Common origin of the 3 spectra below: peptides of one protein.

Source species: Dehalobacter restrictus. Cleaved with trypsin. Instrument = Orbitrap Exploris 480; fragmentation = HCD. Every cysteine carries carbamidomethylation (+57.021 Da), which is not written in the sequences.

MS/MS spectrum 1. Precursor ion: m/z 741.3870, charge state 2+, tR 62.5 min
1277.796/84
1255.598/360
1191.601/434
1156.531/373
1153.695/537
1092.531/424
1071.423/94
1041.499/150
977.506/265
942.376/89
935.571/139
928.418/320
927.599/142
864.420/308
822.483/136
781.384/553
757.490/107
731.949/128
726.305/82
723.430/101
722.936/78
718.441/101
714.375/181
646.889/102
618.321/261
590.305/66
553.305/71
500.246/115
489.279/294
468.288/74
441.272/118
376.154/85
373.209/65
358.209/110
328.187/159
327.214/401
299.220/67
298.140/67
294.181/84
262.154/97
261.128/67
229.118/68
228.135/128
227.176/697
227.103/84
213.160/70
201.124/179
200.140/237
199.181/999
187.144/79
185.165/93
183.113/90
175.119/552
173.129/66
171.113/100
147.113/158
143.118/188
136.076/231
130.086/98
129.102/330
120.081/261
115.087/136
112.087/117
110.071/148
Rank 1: LIVDLM[Oxidation]YEGGISR
Probability: 99%
Fragment annotation: 199.181 = a2, 227.176 = b2, 781.384 = y7, 175.119 = y1, 1191.601 = y11-CH4SO, 1092.531 = y10-CH4SO, 1156.531 = y10, 1255.598 = y11, 928.418 = y8, 864.420 = y8-CH4SO, 489.279 = y5, 977.506 = y9-CH4SO, 618.321 = y6, 136.076 = imm(Y), 143.118 = internal GI-CO, 201.124 = internal IS, 328.187 = internal IVD, 1041.499 = y9, 228.135 = internal GGI, 441.272 = b4, 112.087 = imm(R-NH3), 358.209 = y3-NH3, 171.113 = internal GI, 262.154 = y2, 185.165 = internal IV-CO, 183.113 = internal IS-H2O, 376.154 = internal DLM[Oxidation], 213.160 = internal IV, 229.118 = internal DL, 261.128 = internal LM[Oxidation], 173.129 = internal IS-CO

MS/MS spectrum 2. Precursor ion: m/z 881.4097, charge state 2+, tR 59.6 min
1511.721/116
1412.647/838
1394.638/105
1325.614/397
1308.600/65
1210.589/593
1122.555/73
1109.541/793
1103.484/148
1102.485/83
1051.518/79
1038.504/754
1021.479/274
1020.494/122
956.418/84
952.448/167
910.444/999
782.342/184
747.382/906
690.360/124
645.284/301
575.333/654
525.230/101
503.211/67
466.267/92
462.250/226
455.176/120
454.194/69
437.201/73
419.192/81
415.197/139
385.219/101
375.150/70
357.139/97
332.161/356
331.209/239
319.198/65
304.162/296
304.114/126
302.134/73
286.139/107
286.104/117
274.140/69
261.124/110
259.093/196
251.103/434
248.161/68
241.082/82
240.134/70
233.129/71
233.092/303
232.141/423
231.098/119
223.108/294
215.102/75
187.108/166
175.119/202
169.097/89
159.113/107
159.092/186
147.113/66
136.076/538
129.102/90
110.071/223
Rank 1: YSVSDTAQYGDLMVGR
Probability: 99%
Fragment annotation: 910.444 = y8, 747.382 = y7, 1412.647 = y13, 1109.541 = y10, 1038.504 = y9, 575.333 = y5, 1210.589 = y11, 136.076 = imm(Y), 251.103 = b2, 232.141 = y2, 1325.614 = y12, 332.161 = b3-H2O, 233.092 = b2-H2O, 223.108 = a2, 1021.479 = y9-NH3, 331.209 = y3, 462.250 = y4, 175.119 = y1, 187.108 = internal SV, 304.114 = internal SDT, 690.360 = y6, 1020.494 = y9-H2O, 286.104 = internal SDT-H2O, 1511.721 = y14, 286.139 = internal GDL, 159.113 = internal SV-CO, 1394.638 = y13-H2O, 169.097 = internal SV-H2O, 419.192 = b4-H2O, 302.134 = internal VSD, 437.201 = b4, 375.150 = internal SDTA, 274.140 = internal SVS, 1308.600 = y12-NH3

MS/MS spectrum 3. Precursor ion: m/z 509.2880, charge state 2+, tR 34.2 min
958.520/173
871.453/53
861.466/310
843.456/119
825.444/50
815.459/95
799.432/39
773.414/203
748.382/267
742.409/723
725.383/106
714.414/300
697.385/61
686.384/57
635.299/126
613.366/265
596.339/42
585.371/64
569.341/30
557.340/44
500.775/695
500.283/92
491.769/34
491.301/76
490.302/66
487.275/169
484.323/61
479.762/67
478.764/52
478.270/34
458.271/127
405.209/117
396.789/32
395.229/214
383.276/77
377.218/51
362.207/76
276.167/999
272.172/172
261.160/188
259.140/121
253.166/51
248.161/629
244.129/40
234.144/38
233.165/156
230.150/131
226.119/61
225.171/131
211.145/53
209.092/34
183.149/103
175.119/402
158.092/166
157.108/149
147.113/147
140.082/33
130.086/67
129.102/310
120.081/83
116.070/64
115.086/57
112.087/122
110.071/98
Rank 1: RIITEETR
Probability: 99%
Fragment annotation: 276.167 = y2, 742.409 = b6, 500.775 = prec-NH3(2+), 175.119 = y1, 861.466 = y7, 714.414 = a6, 748.382 = y6, 613.366 = b5, 158.092 = y1-NH3, 157.108 = y1-H2O, 635.299 = y5, 112.087 = imm(R-NH3), 259.140 = y2-NH3, 843.456 = b7, 405.209 = y3, 725.383 = b6-NH3, 815.459 = a7, 500.283 = prec-H2O(2+), 383.276 = b3, 585.371 = a5, 484.323 = b4, 253.166 = b2-NH3, 825.444 = b7-H2O, 596.339 = b5-NH3

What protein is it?
Ketol-acid reductoisomerase (NADP(+)) (ilvC, A0A857DHG1).

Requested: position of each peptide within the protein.
LIVDLMYEGGISR (234-246), YSVSDTAQYGDLMVGR (249-264), RIITEETR (265-272).

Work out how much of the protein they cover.
Covered residues: 37/331 (11%).